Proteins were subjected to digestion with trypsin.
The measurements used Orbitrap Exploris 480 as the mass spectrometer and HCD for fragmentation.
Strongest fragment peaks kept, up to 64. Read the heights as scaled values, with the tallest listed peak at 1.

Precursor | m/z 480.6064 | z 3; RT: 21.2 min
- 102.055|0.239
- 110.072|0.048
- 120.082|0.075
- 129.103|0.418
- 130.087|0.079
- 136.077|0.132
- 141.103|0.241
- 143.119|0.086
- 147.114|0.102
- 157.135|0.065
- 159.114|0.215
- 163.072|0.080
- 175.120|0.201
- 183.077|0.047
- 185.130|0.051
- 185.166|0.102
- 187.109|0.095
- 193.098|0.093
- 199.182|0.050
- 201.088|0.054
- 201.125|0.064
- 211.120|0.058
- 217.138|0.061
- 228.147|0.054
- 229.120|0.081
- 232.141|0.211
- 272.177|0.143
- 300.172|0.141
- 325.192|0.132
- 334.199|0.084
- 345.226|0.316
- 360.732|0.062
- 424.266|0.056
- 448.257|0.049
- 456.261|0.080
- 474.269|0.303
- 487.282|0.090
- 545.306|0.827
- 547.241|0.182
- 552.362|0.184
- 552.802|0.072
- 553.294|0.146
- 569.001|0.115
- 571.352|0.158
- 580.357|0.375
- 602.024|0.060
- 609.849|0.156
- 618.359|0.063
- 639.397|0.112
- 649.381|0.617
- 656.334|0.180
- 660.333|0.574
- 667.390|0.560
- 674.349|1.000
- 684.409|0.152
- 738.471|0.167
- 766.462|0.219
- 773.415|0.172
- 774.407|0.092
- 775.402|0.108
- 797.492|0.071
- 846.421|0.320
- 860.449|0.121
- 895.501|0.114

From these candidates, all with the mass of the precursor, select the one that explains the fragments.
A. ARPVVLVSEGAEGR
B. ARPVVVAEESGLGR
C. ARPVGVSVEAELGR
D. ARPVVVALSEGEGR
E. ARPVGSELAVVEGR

ARPVGVSVEAELGR, labeled C.

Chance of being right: 99%
Ion assignments:
175.120: y1
232.141: y2
345.226: y3
474.269: y4
545.306: y5
674.349: y6
773.415: y7
860.449: y8
228.147: b2
424.266: b4
580.357: b6
667.390: b7
334.199: b7^2+
766.462: b8
895.501: b9
448.257: b9^2+
456.261: y4-H2O
656.334: y6-H2O
211.120: b2-NH3
649.381: b7-H2O
325.192: b7-H2O^2+
552.362: a6
639.397: a7
159.114: VS-CO internal
183.077: EA-H2O internal
187.109: VS internal
201.088: EA internal
201.125: VE-CO internal
229.120: VE internal
102.055: E immonium